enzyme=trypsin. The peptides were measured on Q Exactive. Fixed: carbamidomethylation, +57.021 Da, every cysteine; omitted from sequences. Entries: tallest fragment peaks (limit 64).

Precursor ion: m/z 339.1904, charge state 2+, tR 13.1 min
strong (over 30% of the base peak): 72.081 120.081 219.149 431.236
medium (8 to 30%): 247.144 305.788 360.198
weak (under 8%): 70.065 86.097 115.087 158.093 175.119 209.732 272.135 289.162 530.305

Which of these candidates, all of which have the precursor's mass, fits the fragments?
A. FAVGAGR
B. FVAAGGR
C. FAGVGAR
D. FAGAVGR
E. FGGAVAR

Choice B (FVAAGGR). The counts of b and y ions that match are 3 for A, 6 for B, 2 for C, 2 for D and 2 for E.

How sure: very strong
Fragment ions: 175.119 y(1) | 289.162 y(3) | 360.198 y(4) | 431.236 y(5) | 530.305 y(6) | 247.144 b(2) | 158.093 y(1)-17 | 272.135 y(3)-17 | 219.149 a(2) | 72.081 immonium V | 120.081 immonium F